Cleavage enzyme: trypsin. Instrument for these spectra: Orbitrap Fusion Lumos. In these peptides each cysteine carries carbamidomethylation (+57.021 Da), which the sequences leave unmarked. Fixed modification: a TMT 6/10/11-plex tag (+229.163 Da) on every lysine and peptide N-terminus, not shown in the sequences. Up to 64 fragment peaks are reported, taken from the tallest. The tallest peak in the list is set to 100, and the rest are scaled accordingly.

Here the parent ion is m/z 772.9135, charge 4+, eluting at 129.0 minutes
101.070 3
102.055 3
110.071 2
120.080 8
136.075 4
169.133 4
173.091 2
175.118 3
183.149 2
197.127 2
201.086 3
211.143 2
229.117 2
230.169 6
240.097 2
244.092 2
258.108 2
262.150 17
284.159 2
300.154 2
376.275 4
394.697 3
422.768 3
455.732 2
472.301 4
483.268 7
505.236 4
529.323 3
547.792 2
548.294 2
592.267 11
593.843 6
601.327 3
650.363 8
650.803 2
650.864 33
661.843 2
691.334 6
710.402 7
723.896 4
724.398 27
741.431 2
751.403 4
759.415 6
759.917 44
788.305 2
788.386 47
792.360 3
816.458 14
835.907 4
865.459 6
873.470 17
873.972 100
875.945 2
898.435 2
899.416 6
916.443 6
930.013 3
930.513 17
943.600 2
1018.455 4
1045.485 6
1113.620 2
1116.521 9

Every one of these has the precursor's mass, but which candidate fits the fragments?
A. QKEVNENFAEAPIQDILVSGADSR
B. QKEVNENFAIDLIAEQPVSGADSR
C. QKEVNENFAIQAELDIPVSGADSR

QKEVNENFAIDLIAEQPVSGADSR, choice B. The number of matched b and y ions is 13 for A, 21 for B and 16 for C.

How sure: 99%
Annotated peaks:
imm Q: 101.07
imm E: 102.06
imm F: 120.08
PV-CO internal: 169.13
AE-CO internal: 173.09
y(1): 175.12
PV internal: 197.13
AE internal: 201.09
EV internal: 229.12
tag ion: 230.17
EQ-H2O internal: 240.10
NE internal: 244.09
EQ internal: 258.11
y(2): 262.15
PVS internal: 284.16
AID internal: 300.15
y(8)++: 394.70
b(3)++: 422.77
b(4)++: 472.30
y(5): 505.24
b(5)++: 529.32
y(6): 592.27
b(6)++: 593.84
b(7)++: 650.86
y(7): 691.33
b(8)++: 724.40
b(9)-NH3++: 751.40
b(9)++: 759.92
y(8): 788.39
b(10)++: 816.46
b(11)-NH3++: 865.46
b(11)++: 873.97
y(9)-H2O: 898.44
y(9)-NH3: 899.42
y(9): 916.44
b(12)++: 930.51
b(4): 943.60
y(10): 1045.49
y(11): 1116.52